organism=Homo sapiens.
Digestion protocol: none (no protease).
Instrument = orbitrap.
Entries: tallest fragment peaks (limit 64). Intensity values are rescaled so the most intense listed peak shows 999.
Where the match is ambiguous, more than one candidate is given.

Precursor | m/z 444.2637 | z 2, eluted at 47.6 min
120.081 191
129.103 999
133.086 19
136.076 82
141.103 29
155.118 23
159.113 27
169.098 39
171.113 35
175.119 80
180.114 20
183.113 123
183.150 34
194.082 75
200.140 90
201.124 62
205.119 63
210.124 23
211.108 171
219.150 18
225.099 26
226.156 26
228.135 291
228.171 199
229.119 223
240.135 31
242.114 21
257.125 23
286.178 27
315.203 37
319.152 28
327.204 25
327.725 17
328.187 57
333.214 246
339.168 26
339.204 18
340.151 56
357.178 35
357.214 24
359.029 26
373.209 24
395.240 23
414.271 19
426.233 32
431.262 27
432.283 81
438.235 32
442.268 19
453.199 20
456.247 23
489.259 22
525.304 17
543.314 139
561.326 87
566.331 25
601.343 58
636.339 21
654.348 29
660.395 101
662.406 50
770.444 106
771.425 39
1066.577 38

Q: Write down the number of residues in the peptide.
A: 8 residues long.

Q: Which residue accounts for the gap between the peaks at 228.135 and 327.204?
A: Gap of 99.069 observed, consistent with residue mass 99.068 for valine (V).

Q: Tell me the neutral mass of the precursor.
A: 886.513 Da, the result of (m/z minus 1.00728) times 2.

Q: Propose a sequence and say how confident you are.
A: VQVEVKSV
Probability correct: 99%
Not ruled out: none in contention

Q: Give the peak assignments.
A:
200.140: a2
205.119: y2
210.124: b2-H2O
211.108: b2-NH3
228.135: b2
315.203: y3-H2O
327.204: b3
328.187: internal VEV
333.214: y3
339.168: internal QVE-H2O
339.204: internal EVK-H2O
357.178: internal QVE
357.214: internal EVK
414.271: y4-H2O
432.283: y4
438.235: b4-H2O
456.247: b4
543.314: y5-H2O
561.326: y5
660.395: y6
770.444: b7
771.425: y7-NH3

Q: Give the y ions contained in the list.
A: y2, y3, y4, y5 and y6.

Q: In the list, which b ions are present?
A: b2, b3, b4 and b7.

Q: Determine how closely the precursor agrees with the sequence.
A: The computed m/z is 444.2635; the error is therefore +0.5 ppm.

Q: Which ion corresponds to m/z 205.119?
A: That's y2 at m/z 205.119, in other words the last 2 residues (SV), charge 1+.